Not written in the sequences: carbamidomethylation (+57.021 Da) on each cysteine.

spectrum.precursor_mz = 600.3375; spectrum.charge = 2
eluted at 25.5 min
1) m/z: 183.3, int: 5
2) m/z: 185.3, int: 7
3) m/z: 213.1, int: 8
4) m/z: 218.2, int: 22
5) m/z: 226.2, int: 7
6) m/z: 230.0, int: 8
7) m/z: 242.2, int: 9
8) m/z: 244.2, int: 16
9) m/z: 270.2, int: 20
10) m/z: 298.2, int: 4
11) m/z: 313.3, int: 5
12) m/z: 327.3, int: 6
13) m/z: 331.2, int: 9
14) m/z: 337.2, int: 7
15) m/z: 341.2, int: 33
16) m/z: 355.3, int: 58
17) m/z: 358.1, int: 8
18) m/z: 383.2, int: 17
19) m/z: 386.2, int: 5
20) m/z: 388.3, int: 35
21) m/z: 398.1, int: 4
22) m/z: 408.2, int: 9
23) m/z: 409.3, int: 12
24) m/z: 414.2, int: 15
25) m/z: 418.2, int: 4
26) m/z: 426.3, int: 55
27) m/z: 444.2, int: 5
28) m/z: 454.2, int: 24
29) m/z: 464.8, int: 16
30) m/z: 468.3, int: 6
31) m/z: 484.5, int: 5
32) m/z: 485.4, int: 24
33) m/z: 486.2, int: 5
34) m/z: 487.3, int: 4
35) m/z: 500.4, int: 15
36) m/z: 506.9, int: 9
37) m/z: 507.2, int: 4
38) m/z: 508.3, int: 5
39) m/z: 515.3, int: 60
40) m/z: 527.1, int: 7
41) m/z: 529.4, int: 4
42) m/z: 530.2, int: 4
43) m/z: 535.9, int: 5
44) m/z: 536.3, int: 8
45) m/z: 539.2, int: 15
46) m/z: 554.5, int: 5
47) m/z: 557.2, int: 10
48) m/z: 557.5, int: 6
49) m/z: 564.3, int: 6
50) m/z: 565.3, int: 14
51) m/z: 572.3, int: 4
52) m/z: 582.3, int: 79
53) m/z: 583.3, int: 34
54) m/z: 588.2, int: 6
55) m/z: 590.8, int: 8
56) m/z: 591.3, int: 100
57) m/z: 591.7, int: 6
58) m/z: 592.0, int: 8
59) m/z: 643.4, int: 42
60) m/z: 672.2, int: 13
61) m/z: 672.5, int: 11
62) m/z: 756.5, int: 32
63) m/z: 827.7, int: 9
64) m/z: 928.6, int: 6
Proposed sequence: EAATALKPSGVR
How sure: 0.99
PTMs: none; Error: -5.4 ppm; Intensity explained: 47%; Bond coverage: 9 of 11; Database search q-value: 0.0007; Protein: Thioredoxin domain-containing protein (AB1Y20_003538, A0AB34J512); Measured neutral mass: 1198.660 Da; Order not fixed by the main ion series: G10-R12
Marked peaks: y3 +GVR at 331.2 | y4 +S at 418.2 | y5 +P at 515.3 | y6 +K at 643.4 | y7 +L at 756.5 | y8 +A at 827.7 | y8²⁺ at 414.2 | y9 +T at 928.6 | y9²⁺ at 464.8 | y10²⁺ +A at 500.4 | y11²⁺ +A at 535.9 | b5 at 444.2 | b6 +L at 557.2 | b4-H2O at 355.3 | b5-H2O at 426.3 | b6-H2O at 539.2 | a3 at 244.2 | p-H2O²⁺ at 591.3

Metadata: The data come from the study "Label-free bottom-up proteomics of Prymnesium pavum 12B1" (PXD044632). The sample material stems from Prymnesium parvum. Sample details: strain: 12B1; material: lyophilized cell pellet; extract: tryptic peptides (urea/SDS lysate). The sample was digested using trypsin. Instrument = Orbitrap Fusion; fragmentation = CID. Expect fragment mass errors of up to 0.5 m/z.